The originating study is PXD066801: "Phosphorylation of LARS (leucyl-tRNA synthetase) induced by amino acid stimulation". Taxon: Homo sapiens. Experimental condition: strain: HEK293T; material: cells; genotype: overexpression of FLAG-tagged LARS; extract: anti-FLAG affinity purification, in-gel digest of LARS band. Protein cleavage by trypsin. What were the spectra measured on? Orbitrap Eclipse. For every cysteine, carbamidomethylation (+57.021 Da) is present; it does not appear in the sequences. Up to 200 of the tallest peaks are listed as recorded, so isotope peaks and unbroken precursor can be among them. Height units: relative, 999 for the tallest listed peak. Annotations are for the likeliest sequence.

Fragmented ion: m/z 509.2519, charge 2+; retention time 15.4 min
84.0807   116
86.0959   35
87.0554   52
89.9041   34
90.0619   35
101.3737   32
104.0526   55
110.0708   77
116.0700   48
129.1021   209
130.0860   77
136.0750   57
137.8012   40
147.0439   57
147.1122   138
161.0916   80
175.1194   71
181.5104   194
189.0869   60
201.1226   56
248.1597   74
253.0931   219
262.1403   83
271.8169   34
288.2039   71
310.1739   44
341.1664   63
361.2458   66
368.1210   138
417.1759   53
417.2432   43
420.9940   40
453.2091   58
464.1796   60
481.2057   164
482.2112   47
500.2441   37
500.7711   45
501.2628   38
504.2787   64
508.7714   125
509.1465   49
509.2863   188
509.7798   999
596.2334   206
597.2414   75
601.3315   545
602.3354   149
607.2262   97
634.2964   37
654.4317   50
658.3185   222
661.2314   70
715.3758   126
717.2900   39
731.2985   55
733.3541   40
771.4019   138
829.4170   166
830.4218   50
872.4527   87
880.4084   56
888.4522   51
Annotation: 86.0959 L/I immonium, 87.0554 N immonium, 161.0916 a2, 175.1194 y1, 189.0869 b2, 288.2039 y2, 417.1759 b4, 417.2432 y3, 500.2441 prec-H2O++, 504.2787 y4, 601.3315 y5, 602.3354 y5 isotope, 715.3758 y6, 829.4170 y7, 830.4218 y7 isotope
Best candidate: STNNPSELR
P(correct): 0.99
Modified residues: none
Elemental formula: C40H68N14O17
Theoretical neutral mass: 1016.4887 Da
Error: +0.6 ppm
Explained intensity: 24%
Cleavages seen: 7 of 8